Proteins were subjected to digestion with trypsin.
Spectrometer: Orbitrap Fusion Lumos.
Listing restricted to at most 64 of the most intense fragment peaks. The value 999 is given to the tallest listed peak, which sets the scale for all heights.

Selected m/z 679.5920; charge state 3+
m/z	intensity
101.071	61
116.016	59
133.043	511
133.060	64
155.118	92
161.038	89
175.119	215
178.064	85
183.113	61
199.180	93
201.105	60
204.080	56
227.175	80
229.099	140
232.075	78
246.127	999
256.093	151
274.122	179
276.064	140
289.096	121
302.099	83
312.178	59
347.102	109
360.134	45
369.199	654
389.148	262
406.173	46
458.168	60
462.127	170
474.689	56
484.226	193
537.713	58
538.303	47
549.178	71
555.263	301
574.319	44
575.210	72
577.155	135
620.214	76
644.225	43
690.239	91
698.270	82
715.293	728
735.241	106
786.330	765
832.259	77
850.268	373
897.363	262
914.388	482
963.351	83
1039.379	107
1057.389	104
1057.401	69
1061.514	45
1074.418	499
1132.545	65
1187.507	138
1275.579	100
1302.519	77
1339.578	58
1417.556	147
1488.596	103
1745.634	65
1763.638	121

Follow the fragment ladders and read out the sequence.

The precursor, m/z 679.5920 with charge state 3+, has neutral mass 2035.754 Da.

y ladder as read from the C-terminus, with water plus a proton (19.018) as the base:
y1 175.119: +156.101 = R
y2 312.178: +137.059 = H
y3 369.199: +57.021 = G
y4 484.226: +115.027 = D
y5 555.263: +71.037 = A
y6 715.293: +160.030 = C(+57.02)
y7 786.330: +71.037 = A
y8 914.388: +128.058 = Q
y9 1074.418: +160.030 = C(+57.02)
y10 1187.507: +113.089 = L/I
y11 1302.519: +115.012 = D
y12 1417.556: +115.037 = D
y13 1488.596: +71.040 = A
y15 1763.638: +275.042 = perhaps C(+57.02) + D (order unknown)
What remains between the final y ion and the whole peptide (MH+)? 273.12 = perhaps C(+57.02) + L/I, or S + W (order unknown)

Reading the b ions from the N-terminus, with a proton (1.007) as the start:
b2 274.122: +273.115 = perhaps C(+57.02) + L/I, or S + W (order unknown)
b3 389.148: +115.026 = D
b4 549.178: +160.030 = C(+57.02)
b5 620.214: +71.036 = A
b6 735.241: +115.027 = D
b7 850.268: +115.027 = D
b8 963.351: +113.083 = L/I

Putting the steps together: [gap 273.115]DC(+57.02)ADDLC(+57.02)QAC(+57.02)ADGHR. This is not a full sequence. Each L may be isoleucine.

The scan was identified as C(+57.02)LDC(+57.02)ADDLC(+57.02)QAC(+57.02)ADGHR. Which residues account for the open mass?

273.115 Da is C(+57.02)L, whose residues add up to 273.115.
Its calculated mass is 2035.760 Da, and the precursor gives 2035.754.

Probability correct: 99%
Fragment ions:
  101.071 imm Q
  133.043 a1
  175.119 y1
  204.080 int C(+57.02)A-28
  232.075 int C(+57.02)A
  246.127 a2
  274.122 b2
  276.064 int DC(+57.02)
  289.096 int C(+57.02)Q
  302.099 int ADD
  312.178 y2
  347.102 int DC(+57.02)A
  360.134 int C(+57.02)QA
  369.199 y3
  389.148 b3
  462.127 int DC(+57.02)AD
  484.226 y4
  537.713 y9^2
  549.178 b4
  555.263 y5
  620.214 b5
  698.270 y6-17
  715.293 y6
  735.241 b6
  786.330 y7
  832.259 b7-18
  850.268 b7
  897.363 y8-17
  914.388 y8
  963.351 b8
  1057.389 y9-17
  1074.418 y9
  1187.507 y10
  1302.519 y11
  1417.556 y12
  1488.596 y13
  1745.634 y15-18
  1763.638 y15